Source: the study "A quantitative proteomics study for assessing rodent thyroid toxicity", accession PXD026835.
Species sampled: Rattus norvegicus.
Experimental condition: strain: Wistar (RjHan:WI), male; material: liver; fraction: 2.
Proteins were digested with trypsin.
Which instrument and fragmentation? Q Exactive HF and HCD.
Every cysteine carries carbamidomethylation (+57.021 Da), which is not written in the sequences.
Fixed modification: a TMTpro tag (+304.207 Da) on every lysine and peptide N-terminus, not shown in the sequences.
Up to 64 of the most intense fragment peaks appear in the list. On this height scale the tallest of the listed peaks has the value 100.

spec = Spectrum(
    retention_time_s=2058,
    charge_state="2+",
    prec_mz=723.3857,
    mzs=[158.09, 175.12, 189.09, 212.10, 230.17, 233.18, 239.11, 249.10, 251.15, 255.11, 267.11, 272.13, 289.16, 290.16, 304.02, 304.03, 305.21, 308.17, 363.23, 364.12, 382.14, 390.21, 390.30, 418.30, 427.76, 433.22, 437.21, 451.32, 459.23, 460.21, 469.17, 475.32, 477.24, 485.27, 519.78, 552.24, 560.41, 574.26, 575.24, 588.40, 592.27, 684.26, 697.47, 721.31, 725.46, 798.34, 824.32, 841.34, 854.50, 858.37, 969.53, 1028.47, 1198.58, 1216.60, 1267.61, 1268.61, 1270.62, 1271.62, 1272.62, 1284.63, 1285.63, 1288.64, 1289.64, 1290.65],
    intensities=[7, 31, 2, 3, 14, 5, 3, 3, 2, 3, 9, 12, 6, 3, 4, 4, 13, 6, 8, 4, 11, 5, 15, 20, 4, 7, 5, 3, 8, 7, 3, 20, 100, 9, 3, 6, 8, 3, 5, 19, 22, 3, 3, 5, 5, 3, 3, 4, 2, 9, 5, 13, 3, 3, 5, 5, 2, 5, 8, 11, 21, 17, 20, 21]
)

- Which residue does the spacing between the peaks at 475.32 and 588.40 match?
  Delta = 113.08; match: leucine or isoleucine (L/I) (residue mass 113.08).

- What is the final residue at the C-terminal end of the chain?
  Arginine, R.

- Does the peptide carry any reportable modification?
  No, none.

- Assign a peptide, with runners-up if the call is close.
    LGIHEDSTNR (firm)

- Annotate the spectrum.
  y1	175.12
y2	289.16
y3	390.21
y4	477.24
y5	592.27
y6	721.31
y7	858.37
y9	1028.47
b1	418.30
b2	475.32
b3	588.40
b4	725.46
b5	854.50
b5++	427.76
b6	969.53
b6++	485.27
y1-NH3	158.09
y2-NH3	272.13
y4-H2O	459.23
y4-NH3	460.21
y5-H2O	574.26
y5-NH3	575.24
y7-NH3	841.34
b7-H2O++	519.78
a1	390.30
a3	560.41
a4	697.47
int ST	189.09
int HE-CO	239.11
int HE-H2O	249.10
int IH	251.15
int HE	267.11
int GIH	308.17
int HED-H2O	364.12
int HED	382.14
int GIHE	437.21
int HEDS	469.17
intact tag	305.21

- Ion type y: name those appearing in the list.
  y1, y2, y3, y4, y5, y6, y7 and y9.

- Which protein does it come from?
  Heat shock protein HSP 90-beta (Hsp90ab1, P34058), residues 439 to 448 (other genes whose proteins hold it: 1).

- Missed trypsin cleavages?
  There are none.